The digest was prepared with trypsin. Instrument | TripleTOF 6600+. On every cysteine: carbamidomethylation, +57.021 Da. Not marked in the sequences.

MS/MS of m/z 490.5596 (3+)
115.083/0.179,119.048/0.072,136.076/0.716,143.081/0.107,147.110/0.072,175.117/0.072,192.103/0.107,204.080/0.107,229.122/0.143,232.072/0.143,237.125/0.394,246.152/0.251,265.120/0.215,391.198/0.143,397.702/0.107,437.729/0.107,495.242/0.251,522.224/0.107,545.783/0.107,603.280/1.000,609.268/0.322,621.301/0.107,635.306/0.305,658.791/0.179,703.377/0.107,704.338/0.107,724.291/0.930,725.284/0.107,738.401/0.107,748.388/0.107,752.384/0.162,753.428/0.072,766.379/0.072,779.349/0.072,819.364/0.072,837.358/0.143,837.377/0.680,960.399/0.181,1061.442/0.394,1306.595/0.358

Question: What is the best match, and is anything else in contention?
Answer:
1. YTDTPRDPYDAR: 98%

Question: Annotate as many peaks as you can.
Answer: 175.117: y(1), 246.152: y(2), 621.301: y(5), 495.242: y(8)(2+), 603.280: y(10)(2+), 1306.595: y(11), 265.120: b(2), 237.125: a(2), 136.076: imm(Y)

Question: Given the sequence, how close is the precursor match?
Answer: The calculated m/z equals 490.5600; accordingly, the error equals -0.9 ppm.

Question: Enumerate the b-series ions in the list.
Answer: b2.

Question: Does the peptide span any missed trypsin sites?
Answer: Total missed: 1 (after R6).